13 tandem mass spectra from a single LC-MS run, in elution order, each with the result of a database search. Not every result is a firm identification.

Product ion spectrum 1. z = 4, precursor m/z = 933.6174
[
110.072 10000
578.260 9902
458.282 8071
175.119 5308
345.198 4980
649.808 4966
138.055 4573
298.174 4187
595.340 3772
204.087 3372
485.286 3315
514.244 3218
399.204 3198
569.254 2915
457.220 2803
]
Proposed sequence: (+229.16)-DLHSDDNEEES(+79.97)DEAEDNDNDSEM(+15.99)ERPVNR selected as M+1
Probability correct: 30%
Other contenders: (+229.16)-DLHS(+79.97)DDNEEESDEAEDNDNDSEM(+15.99)ERPVNR selected as M+1 (25%); (+229.16)-DLHSDDNEEESDEAEDNDNDS(+79.97)EM(+15.99)ERPVNR selected as M+1 (15%); (+229.16)-DLHSDDNEEES(+79.97)DEAEDN(+0.98)DNDSEM(+15.99)ERPVNR (5%); none of these (25%)
Labelled peaks, taking the likeliest candidate:
110.07,imm H
175.12,y1
298.17,b3^2
345.20,b1
399.20,b5^2
458.28,b2
485.29,y4
569.25,b8-H2O^2
578.26,b8^2
595.34,b3

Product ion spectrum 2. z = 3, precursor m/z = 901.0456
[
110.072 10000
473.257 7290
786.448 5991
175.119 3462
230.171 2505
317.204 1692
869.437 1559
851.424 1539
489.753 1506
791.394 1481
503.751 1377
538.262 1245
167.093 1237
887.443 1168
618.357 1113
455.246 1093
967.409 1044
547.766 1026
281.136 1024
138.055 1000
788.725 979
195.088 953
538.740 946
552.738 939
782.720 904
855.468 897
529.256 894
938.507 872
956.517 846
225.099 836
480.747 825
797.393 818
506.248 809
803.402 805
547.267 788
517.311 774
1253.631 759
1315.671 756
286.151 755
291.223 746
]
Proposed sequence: (+229.16)-SSS(+79.97)PGAGGGHSTS(+79.97)TSTS(+79.97)PATTLQR
Probability correct: 60%
Other contenders: (+229.16)-SSS(+79.97)PGAGGGHST(+79.97)STSTS(+79.97)PATTLQR (30%); none of these (10%)
Too few site-determining ions to place the modification firmly.
Protein: IQ motif and SEC7 domain-containing protein 2 (Iqsec2, Q5DU25) | Organism: Mus musculus
Labelled peaks, taking the likeliest candidate:
110.07,imm H
167.09,internal-GH-CO
175.12,y1
195.09,internal-GH
225.10,internal-HS
230.17,intact tag
286.15,y2-NH3
317.20,b1
473.26,b3-H3PO4
503.75,b10-H3PO4^2
517.31,y4
547.27,b11-H3PO4^2
547.77,b11-H3PO4^2+i
552.74,b10^2
618.36,y5
786.45,y7
855.47,y8-H3PO4
869.44,b9-H3PO4
956.52,y9-H3PO4
967.41,b9

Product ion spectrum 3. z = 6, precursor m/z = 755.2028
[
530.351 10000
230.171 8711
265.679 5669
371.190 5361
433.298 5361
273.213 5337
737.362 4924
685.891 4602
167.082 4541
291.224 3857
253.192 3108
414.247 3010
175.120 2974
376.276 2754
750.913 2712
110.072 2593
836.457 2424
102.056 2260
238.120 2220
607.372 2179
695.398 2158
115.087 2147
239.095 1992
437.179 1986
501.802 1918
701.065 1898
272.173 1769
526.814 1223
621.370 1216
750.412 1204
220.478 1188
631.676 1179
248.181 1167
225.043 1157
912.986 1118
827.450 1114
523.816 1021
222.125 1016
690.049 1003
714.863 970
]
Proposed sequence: unknown

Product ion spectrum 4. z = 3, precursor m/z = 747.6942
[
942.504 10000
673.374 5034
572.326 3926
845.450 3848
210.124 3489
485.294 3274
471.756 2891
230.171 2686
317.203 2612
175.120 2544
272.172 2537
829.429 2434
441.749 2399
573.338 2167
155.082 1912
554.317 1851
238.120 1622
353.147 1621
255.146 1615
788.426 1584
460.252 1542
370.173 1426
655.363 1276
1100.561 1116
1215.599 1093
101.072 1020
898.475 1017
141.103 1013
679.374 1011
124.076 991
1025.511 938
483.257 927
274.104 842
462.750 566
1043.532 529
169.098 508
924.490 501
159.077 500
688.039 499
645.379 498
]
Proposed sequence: (+229.16)-SPASTSS(+79.97)VN(+0.98)GTPGSQLSTPR
Probability correct: 90%
Other contenders: none in contention
Protein: Serine/threonine-protein kinase DCLK1 (Dclk1, Q9JLM8) | Organism: Mus musculus | Residues whose order the peaks leave open: P2-A3, S6-V8, N9-T11, S14-Q15, S17-T18
Labelled peaks:
101.07,imm Q
141.10,internal-PA-CO
155.08,internal-PG
159.08,internal-AS
169.10,internal-PA
175.12,y1
230.17,intact tag
255.15,y2-NH3
272.17,y2
274.10,internal-N(+0.98)GT
317.20,b1
370.17,internal-PGSQ
460.25,y4
462.75,y9-H2O^2
471.76,y9^2
483.26,internal-PGSQL
485.29,b3
554.32,b4-H2O
572.33,b4
573.34,y5
645.38,a5
655.36,b5-H2O
673.37,b5
788.43,y7
829.43,b7-H3PO4
845.45,y8
924.49,y9-H2O
942.50,y9
1215.60,y12

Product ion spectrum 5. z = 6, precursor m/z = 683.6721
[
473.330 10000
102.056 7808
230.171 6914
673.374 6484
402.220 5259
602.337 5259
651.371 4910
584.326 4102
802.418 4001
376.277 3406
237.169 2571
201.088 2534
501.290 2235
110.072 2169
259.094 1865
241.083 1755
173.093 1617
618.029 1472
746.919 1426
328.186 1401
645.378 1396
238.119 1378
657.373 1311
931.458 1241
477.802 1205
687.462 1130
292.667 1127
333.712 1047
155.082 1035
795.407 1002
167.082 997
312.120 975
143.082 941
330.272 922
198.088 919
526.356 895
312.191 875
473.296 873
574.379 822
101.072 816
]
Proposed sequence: (+229.16)-GDVTAEEAAGAS(+79.97)PAK(+229.16)ANGQENGHVRS(+79.97)NGDLTPK(+229.16) selected as M+1
Probability correct: 30%
Other contenders: (+229.16)-GDVTAEEAAGAS(+79.97)PAK(+229.16)ANGQEN(+0.98)GHVRS(+79.97)NGDLTPK(+229.16) (30%); (+229.16)-GDVTAEEAAGAS(+79.97)PAK(+229.16)AN(+0.98)GQENGHVRS(+79.97)NGDLTPK(+229.16) (20%); (+229.16)-GDVTAEEAAGAS(+79.97)PAK(+229.16)ANGQENGHVRS(+79.97)N(+0.98)GDLTPK(+229.16) (5%); none of these (15%)
The extra dalton could be deamidation or an isotope peak.
Protein: MARCKS-related protein (Marcksl1, P28667) | Organism: Mus musculus
Labelled peaks, taking the likeliest candidate:
101.07,imm Q
102.06,imm E
110.07,imm H
143.08,internal-AA
155.08,internal-TA-H2O
173.09,internal-TA
201.09,internal-AE
230.17,intact tag
237.17,y2^2
241.08,internal-EE-H2O
259.09,internal-EE
312.19,internal-LTP
376.28,y1
402.22,b2
473.30,a3
473.33,y2
501.29,b3
526.36,internal-PAK(+229.16)
574.38,y3
584.33,b4-H2O
602.34,b4
645.38,a5
673.37,b5
687.46,y4
795.41,y12^2
802.42,b6
931.46,b7

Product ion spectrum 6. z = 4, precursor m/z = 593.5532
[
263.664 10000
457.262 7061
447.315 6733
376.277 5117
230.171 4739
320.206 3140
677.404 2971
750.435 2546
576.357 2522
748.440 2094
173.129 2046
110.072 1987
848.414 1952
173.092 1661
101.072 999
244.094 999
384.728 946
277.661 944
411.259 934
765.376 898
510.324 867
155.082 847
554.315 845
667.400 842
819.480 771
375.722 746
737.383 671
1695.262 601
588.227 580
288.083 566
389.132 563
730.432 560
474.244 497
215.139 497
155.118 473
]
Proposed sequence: (+229.16)-TGS(+79.97)PLTVATGNDQAATEAK(+229.16) selected as M+1
Probability correct: 80%
Other contenders: (+229.16)-T(+79.97)GSPLTVATGNDQAATEAK(+229.16) selected as M+1 (10%); (+229.16)-T(+79.97)GSPLTVATGN(+0.98)DQAATEAK(+229.16) (5%)
Protein: SH3-containing GRB2-like protein 3-interacting protein 1 (Sgip1, Q8VD37) | Organism: Mus musculus
Labelled peaks, taking the likeliest candidate:
101.07,imm Q
155.08,internal-AT-H2O
173.09,internal-AT
215.14,internal-LT
230.17,intact tag
244.09,internal-DQ
376.28,y1
411.26,internal-PLTV
447.32,y2
457.26,b3-H3PO4
554.32,b4-H3PO4
576.36,y3
667.40,b5-H3PO4
677.40,y4
730.43,y5-H2O
737.38,a5
748.44,y5
765.38,b5
819.48,y6
848.41,b6-H2O

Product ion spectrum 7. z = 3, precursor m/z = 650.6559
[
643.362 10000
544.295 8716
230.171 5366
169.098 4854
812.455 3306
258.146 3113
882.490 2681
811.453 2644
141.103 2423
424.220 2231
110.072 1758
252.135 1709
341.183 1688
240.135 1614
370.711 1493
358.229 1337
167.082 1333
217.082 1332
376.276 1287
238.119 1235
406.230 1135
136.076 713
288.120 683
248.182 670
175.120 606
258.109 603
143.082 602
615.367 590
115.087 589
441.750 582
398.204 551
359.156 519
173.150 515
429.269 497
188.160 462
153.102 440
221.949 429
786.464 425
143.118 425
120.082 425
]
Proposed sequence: (+229.16)-QADVPAAVTDAAATT(+79.97)PAA
Probability correct: 80%
Other contenders: (+229.16)-QADVPAAVT(+79.97)DAAATTPAA (5%); (+229.16)-QADVPAAVTDAAAT(+79.97)TPAA (5%)
Too few site-determining ions to place the modification firmly.
Protein: Neuromodulin (Gap43, P06837) | Organism: Mus musculus
Labelled peaks, taking the likeliest candidate:
141.10,internal-PA-CO
143.08,y2-H2O
169.10,internal-PA
217.08,internal-TD
230.17,intact tag
240.14,y3-H2O
258.11,internal-DAA
258.15,y3
288.12,internal-TDA
341.18,y4-H3PO4
358.23,b1
359.16,internal-TDAA
429.27,b2
544.30,b3
615.37,a4
643.36,b4
811.45,b6
882.49,b7

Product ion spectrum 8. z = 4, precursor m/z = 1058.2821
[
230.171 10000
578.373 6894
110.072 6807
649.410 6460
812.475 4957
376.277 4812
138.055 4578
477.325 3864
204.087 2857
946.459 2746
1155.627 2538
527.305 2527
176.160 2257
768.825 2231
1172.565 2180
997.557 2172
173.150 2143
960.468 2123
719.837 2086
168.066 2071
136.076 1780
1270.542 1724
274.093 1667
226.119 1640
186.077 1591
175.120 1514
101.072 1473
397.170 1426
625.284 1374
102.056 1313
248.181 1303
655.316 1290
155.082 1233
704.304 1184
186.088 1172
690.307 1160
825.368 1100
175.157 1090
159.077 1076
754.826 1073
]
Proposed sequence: (+229.16)-S(+79.97)LDGASVSEN(+0.98)HEIYM(+15.99)K(+229.16)DSVSAAEVGTGQYATTK(+229.16)
Probability correct: 90%
Other contenders: none in contention
Residues whose order the peaks leave open: L2-D3, G4-N10, Y14-V24, G25-T26, G27-Q28
Labelled peaks:
101.07,imm Q
102.06,imm E
110.07,imm H
136.08,imm Y
159.08,internal-AS
186.09,internal-GQ
230.17,intact tag
376.28,y1
397.17,b1
477.33,y2
527.31,b3-H3PO4
578.37,y3
625.28,b3
649.41,y4
655.32,b11-H3PO4^2
704.30,b11^2
719.84,b12-H3PO4^2
768.83,b12^2
812.48,y5
825.37,b13^2
997.56,y7
1155.63,y9
1172.57,b10-H3PO4
1270.54,b10

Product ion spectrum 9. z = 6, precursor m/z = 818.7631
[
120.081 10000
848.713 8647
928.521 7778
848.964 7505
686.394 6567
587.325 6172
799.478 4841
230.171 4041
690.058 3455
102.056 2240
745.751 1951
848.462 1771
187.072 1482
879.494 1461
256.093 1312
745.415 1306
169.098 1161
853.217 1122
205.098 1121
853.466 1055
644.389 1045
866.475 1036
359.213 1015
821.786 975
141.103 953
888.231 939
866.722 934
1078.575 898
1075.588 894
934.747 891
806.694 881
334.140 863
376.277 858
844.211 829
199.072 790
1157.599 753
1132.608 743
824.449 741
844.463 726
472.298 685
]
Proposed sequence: (+229.16)-EIDVLEFGESAPAASK(+229.16)ENSAAPS(+79.97)PGRPQSASPAK(+229.16)EEQK(+229.16) selected as M+1
Probability correct: 40%
Other contenders: (+229.16)-EIDVLEFGES(+79.97)APAASK(+229.16)ENSAAPSPGRPQSASPAK(+229.16)EEQK(+229.16) selected as M+1 (20%); (+229.16)-EIDVLEFGESAPAASK(+229.16)ENS(+79.97)AAPSPGRPQSASPAK(+229.16)EEQK(+229.16) selected as M+1 (10%); (+229.16)-EIDVLEFGESAPAAS(+79.97)K(+229.16)ENSAAPSPGRPQSASPAK(+229.16)EEQK(+229.16) selected as M+1 (10%); none of these (20%)
Too few site-determining ions to place the modification firmly.
Labelled peaks, taking the likeliest candidate:
102.06,imm E
120.08,imm F
141.10,internal-AP-CO
169.10,internal-AP
187.07,internal-GE
205.10,internal-FG
230.17,intact tag
334.14,internal-EFG
359.21,b1
376.28,y1
472.30,b2
587.33,b3
644.39,y7^2
686.39,b4
690.06,y15^3
799.48,b5
879.49,y12^2
928.52,b6
1075.59,b7
1132.61,b8
1157.60,y17-H2O^2

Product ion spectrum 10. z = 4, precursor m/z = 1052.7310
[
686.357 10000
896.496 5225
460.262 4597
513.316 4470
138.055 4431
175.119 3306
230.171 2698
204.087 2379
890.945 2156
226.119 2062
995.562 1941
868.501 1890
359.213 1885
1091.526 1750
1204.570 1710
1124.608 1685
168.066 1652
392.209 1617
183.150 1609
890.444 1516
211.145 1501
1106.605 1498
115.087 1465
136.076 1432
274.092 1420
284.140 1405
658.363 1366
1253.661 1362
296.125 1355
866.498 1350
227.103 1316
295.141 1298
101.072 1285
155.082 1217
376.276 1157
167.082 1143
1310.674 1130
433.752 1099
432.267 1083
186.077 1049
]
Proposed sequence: (+229.16)-ETPEPLVEEGPQS(+79.97)PEGESQPWLTDDADQRS(+79.97)PLQR selected as M+1
Probability correct: 75%
Other contenders: (+229.16)-ETPEPLVEEGPQSPEGES(+79.97)QPWLTDDADQRS(+79.97)PLQR selected as M+1 (15%)
Too few site-determining ions to place the modification firmly.
Protein: Capping protein-inhibiting regulator of actin dynamics (Cracd, Q5PR69) | Organism: Mus musculus
Labelled peaks, taking the likeliest candidate:
101.07,imm Q
155.08,internal-GP
175.12,y1
183.15,internal-PL-CO
211.15,internal-PL
226.12,internal-PQ
227.10,internal-PE
230.17,intact tag
284.14,internal-PW
359.21,b1
432.27,a2
433.75,y7-H3PO4^2
460.26,b2
513.32,y4
658.36,a4
686.36,b4
866.50,y7-H3PO4
868.50,a6
890.44,y15-H3PO4^2
890.95,y15-H3PO4^2+i
896.50,b6
995.56,b7
1106.61,b8-H2O
1124.61,b8
1253.66,b9
1310.67,b10

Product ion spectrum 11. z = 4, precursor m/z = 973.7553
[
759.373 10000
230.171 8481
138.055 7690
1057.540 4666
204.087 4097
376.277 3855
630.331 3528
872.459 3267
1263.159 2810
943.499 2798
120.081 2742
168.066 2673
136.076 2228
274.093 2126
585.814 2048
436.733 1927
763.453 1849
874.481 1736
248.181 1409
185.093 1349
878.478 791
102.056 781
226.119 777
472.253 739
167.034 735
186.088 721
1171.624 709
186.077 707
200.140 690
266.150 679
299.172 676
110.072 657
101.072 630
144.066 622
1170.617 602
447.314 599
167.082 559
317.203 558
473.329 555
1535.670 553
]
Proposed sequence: (+229.16)-SPTDEIANLVPSVQYSDK(+229.16)AS(+79.97)LGSDDSTQAK(+229.16) selected as M+1
Probability correct: 40%
Other contenders: (+229.16)-SPTDEIANLVPSVQYSDK(+229.16)ASLGS(+79.97)DDSTQAK(+229.16) selected as M+1 (30%); (+229.16)-SPTDEIANLVPSVQY(+79.97)SDK(+229.16)ASLGSDDSTQAK(+229.16) selected as M+1 (5%); (+229.16)-SPTDEIANLVPS(+79.97)VQYSDK(+229.16)ASLGSDDSTQAK(+229.16) selected as M+1 (5%); none of these (20%)
Too few site-determining ions to place the modification firmly.
Protein: Adenylate cyclase type 9 (Adcy9, P51830) | Organism: Mus musculus
Labelled peaks, taking the likeliest candidate:
101.07,imm Q
102.06,imm E
136.08,imm Y
167.08,internal-PS-H2O
185.09,internal-PS
186.09,internal-AN
230.17,intact tag
299.17,internal-IAN
317.20,b1
376.28,y1
447.31,y2
630.33,b4
759.37,b5
763.45,y5
872.46,b6
874.48,y13-H3PO4^2
878.48,y6
943.50,b7
1057.54,b8
1170.62,b9
1171.62,b9+i

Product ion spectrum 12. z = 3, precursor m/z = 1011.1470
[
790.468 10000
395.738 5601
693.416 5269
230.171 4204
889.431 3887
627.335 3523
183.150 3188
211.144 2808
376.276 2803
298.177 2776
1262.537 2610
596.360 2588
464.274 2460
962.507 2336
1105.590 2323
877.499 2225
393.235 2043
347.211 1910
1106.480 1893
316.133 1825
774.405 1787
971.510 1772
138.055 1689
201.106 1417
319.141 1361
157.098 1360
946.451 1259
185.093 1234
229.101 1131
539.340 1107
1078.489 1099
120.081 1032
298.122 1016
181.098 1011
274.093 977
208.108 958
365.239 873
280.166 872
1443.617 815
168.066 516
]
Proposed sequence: (+229.16)-YAYFN(+0.98)GC(+57.02)S(+79.97)SPTAPLSPMSPPGYK(+229.16)
Probability correct: 90%
Other contenders: none in contention
Protein: Gap junction alpha-1 protein (Gja1, P23242) | Organism: Mus musculus | Residues whose order the peaks leave open: S8-S15, P16-M17
Labelled peaks:
120.08,imm F
157.10,internal-SP-CO
183.15,internal-PL-CO
185.09,internal-SP
201.11,internal-PM-CO
211.14,internal-PL
229.10,internal-PM
230.17,intact tag
280.17,internal-PLS-H2O
298.12,internal-SPM-H2O
298.18,internal-PLS
316.13,internal-SPM
347.21,y4^2
365.24,a1
376.28,y1
393.24,b1
395.74,y5^2
464.27,b2
539.34,y2
596.36,y3
627.34,b3
693.42,y4
774.41,b4
790.47,y5
877.50,y6
889.43,b5
946.45,b6
1078.49,a7
1105.59,y8
1106.48,b7
1262.54,b9-H3PO4

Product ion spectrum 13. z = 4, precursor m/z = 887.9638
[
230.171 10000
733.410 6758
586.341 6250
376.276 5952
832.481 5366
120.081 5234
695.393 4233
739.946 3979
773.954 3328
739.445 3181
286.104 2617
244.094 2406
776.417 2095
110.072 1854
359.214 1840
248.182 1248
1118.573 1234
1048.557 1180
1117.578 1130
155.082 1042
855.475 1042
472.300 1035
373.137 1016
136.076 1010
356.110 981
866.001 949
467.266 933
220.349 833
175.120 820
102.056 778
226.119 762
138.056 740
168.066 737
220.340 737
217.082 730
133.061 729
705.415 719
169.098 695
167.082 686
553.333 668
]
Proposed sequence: (+229.16)-ELNFVTDSVDQELPSS(+79.97)PK(+229.16)QTVGFDK(+229.16) selected as M+1
Probability correct: 85%
Other contenders: none of these (15%)
Protein: Centrosomal protein of 76 kDa (Cep76, Q0VEJ0) | Organism: Mus musculus | Residues whose order the peaks leave open: T6-D7, S8-S16, P17-V21, G22-D24
Labelled peaks:
102.06,imm E
120.08,imm F
217.08,internal-TD
230.17,intact tag
244.09,internal-DQ
359.21,b1
373.14,internal-DQE
376.28,y1
472.30,b2
586.34,b3
695.39,y4
705.42,a4
733.41,b4
739.45,y9^2
739.95,y9^2+i
773.95,y10-H3PO4^2
832.48,b5
866.00,y12-H3PO4^2
1048.56,b7
1117.58,b8-H2O
1118.57,b8-NH3

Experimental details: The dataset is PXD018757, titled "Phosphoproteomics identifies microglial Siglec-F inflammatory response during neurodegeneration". Sample from Mus musculus. Urea lysis, trypsin digestion, TMT 6/10-plex labelling, pTyr IP plus IMAC, pSer/pThr motif IP, high-pH fractionation, Fe-NTA; nanoLC-MS/MS on Q Exactive Plus/HF-X Orbitrap, HCD. Recorded for this sample: method: TMT labelled, phosphopeptide enrichment, LC-MS/MS. The proteins were cleaved with trypsin. Fragmentation was done with HCD.